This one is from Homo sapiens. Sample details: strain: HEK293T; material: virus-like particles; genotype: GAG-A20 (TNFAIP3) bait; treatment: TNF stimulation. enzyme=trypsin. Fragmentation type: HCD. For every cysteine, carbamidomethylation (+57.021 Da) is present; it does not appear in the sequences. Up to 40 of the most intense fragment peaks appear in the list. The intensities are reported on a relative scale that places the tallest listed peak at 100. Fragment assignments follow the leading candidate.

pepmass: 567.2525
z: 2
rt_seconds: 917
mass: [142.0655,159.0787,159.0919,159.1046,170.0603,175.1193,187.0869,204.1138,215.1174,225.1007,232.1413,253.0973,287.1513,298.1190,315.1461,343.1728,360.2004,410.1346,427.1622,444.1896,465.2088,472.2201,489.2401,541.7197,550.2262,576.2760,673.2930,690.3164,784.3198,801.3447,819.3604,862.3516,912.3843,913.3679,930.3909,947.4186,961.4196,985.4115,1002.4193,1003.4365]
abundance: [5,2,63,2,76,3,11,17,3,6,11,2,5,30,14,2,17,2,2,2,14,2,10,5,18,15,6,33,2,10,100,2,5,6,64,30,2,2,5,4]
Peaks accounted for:
m/z 175.1193: y1 +R
m/z 232.1413: y2 +G
m/z 360.2004: y3 +Q
m/z 489.2401: y4 +E
m/z 576.2760: y5 +S
m/z 690.3164: y6 +N
m/z 819.3604: y7 +E
m/z 947.4186: y8 +Q
m/z 315.1461: b2 +WQ
m/z 444.1896: b3 +E
m/z 215.1174: y2-NH3
m/z 343.1728: y3-NH3
m/z 472.2201: y4-NH3
m/z 673.2930: y6-NH3
m/z 801.3447: y7-H2O
m/z 930.3909: y8-NH3
m/z 465.2088: y8-H2O^2+
m/z 298.1190: b2-NH3
m/z 427.1622: b3-NH3
m/z 287.1513: a2
m/z 159.0919: imm. W
Possible sequences:
1. WQENSEQGR (99%)
Formula: C46H68N16O18
Mass error: +0.6 ppm
Intensity explained: 71%
Taxon: Homo sapiens
Neutral mass: 1132.490 Da
Order taken from the database: none